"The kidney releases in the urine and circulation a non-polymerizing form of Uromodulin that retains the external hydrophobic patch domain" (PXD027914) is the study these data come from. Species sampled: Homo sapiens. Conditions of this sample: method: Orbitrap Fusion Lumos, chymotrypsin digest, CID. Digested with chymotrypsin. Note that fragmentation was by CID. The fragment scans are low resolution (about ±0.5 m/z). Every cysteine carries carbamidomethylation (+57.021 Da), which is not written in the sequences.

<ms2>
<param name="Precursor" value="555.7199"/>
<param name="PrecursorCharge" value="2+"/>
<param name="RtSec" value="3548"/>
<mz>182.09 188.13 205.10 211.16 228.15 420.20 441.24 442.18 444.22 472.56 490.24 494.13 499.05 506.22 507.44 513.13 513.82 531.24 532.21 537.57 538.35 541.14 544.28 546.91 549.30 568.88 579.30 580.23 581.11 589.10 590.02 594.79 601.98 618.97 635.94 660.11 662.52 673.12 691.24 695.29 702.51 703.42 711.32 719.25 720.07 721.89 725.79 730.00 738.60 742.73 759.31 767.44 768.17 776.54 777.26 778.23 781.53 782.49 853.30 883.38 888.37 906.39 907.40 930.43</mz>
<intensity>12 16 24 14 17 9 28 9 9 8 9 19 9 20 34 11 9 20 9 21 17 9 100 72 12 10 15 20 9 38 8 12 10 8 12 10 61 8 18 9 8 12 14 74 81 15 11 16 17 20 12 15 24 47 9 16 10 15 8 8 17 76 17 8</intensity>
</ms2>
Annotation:
ion	m/z
y1+ +W	205.10
y3+ +SQ	420.20
y4+ +C	580.23
y7+ +DGT	853.30
b5+	531.24
b6+ +C	691.24
b7+ +S	778.23
b8+ +Q	906.39
b5-H2O+	513.13
b6-H2O+	673.12
b8-H2O+	888.37
precursor-H2O++	546.91
b5+ isotope	532.21
y4+ isotope	581.11
b8+ isotope	907.40
Leading candidate: WADGTCSQW
Confidence: firm, 99%
PTMs: only the fixed ones | Chemical formula: C48H63N13O16S | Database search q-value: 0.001 | Order not fixed by the main ion series: W1-A2, D3-T5